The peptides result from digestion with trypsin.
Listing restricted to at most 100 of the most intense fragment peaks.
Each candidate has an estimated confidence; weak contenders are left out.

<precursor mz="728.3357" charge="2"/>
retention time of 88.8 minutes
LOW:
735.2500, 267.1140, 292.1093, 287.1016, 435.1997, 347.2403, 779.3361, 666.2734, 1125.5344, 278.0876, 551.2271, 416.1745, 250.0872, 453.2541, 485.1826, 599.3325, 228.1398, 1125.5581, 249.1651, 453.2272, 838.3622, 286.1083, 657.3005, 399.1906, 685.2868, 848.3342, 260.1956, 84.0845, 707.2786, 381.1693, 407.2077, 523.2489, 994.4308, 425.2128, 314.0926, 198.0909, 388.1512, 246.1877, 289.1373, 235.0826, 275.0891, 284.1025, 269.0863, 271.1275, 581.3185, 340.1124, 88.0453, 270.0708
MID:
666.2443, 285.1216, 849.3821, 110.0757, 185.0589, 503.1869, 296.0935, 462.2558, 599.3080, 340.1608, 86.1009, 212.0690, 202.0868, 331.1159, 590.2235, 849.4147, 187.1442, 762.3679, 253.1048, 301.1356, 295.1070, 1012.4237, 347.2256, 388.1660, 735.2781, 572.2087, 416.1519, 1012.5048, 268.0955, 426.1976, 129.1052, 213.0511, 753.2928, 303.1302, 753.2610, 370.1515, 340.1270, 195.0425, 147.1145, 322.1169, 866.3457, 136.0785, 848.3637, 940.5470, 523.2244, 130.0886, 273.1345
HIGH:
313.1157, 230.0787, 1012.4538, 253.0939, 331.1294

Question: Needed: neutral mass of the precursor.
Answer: Neutral mass: 1454.657 Da; formula: (m/z − 1.00728) × 2.

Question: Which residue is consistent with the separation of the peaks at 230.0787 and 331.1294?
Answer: The separation is 101.0507, consistent with threonine (T) at residue mass 101.0477.

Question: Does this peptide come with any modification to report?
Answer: No.

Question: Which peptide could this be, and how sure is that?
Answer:
1. DNTIYSYHDSIK (0.99)

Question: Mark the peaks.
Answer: y1-NH3 130.09, Imm-Y 136.08, y1 147.11, b2-H2O 212.07, b2-NH3 213.05, b2 230.08, y2 260.20, a3 303.13, b3-H2O 313.12, b3-NH3 314.09, internal HDS-H2O 322.12, b3 331.13, internal HDS 340.13, y3 347.23, y7^2 425.21, b4-H2O 426.20, y4 462.26, internal SYHD 503.19, internal YSYH 551.23, b10-NH3^2 590.22, y5 599.31, y6 762.37, y7 849.41, b8 994.43, y8 1012.45, y9 1125.56